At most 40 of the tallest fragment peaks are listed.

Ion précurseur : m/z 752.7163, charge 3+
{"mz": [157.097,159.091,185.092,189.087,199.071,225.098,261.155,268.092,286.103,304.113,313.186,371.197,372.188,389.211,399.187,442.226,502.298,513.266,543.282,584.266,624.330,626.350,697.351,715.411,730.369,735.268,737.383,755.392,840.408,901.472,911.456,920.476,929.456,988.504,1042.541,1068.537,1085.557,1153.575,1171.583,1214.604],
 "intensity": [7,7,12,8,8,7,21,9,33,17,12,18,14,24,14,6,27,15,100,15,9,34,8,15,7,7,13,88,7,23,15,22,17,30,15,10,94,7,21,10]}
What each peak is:
261.155: y2
389.211: y3
502.298: y4
715.411: y6
901.472: y8
988.504: y9
1085.557: y10
543.282: y10^2
1214.604: y11
920.476: y17^2
304.113: b3
929.456: b9
1042.541: b10
1171.583: b11
372.188: y3-17
1068.537: y10-17
199.071: b2-18
286.103: b3-18
399.187: b4-18
840.408: b8-18
513.266: b10-17^2
1153.575: b11-18
189.087: a2
157.097: internal PS-28
185.092: internal PS
313.186: internal PSK
442.226: internal PSKE
584.266: internal PSGENV
626.350: internal PSKEAL
Candidate: ESSLPSKEALEPSGENVIQNK (99%)
Elemental formula: C95H158N26O37; Theoretical neutral mass: 2255.1281 Da; Matched intensity: 77%; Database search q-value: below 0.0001; Neutral mass: 2255.127 Da; Order not shown by the fragments: E1-S3, P5-A9, G14-E15, N16-V17, N20-K21

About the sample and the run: Species listed for the study: Homo sapiens and Mus musculus. Protease used: trypsin. Spectra were acquired on Q Exactive.